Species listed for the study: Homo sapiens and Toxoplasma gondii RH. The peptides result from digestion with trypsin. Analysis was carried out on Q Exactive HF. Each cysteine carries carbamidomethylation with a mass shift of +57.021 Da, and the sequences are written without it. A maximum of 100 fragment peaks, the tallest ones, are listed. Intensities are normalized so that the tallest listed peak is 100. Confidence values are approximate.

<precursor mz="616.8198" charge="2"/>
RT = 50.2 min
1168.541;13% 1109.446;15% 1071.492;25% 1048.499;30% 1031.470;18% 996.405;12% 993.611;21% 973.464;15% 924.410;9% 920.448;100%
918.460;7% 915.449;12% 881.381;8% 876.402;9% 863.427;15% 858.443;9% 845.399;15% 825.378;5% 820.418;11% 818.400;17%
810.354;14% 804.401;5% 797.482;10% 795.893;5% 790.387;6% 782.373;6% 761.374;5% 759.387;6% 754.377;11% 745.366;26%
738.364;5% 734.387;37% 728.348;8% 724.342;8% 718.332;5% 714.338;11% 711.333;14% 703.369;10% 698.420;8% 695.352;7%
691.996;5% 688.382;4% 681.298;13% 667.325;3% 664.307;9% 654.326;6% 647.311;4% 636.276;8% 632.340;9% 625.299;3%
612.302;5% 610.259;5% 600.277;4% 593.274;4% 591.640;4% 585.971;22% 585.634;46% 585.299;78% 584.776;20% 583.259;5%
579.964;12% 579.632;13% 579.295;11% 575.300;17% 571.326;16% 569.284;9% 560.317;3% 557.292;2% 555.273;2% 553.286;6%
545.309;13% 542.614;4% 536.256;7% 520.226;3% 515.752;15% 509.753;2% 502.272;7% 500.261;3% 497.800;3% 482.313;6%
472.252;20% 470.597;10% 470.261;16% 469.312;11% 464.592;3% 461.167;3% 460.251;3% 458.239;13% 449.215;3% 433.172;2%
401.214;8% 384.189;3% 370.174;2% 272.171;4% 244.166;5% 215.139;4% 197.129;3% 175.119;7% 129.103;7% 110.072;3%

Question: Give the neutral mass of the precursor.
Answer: The neutral mass is 1231.625 Da, from (m/z − 1.00728) × 2.

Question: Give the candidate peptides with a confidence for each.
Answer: LAQGEYVAPER
Chance of being right: 0.99
Other possibilities: none

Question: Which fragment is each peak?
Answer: y1+ = 175.119, y3-NH3+ = 384.189, y3+ = 401.214, y4+ = 472.252, y9-H2O++ = 515.752, y5+ = 571.326, y6+ = 734.387, b7+ = 761.374, y7+ = 863.427, y8+ = 920.448, y9-NH3+ = 1031.470, y9+ = 1048.499
Probable second peptide in the scan: VAGGVHGSLASPDASPTATR (3+, m/z 617.65): y5+ = 545.309, y6+ = 632.340, y7+ = 703.369, y8+ = 818.400, y9+ = 915.449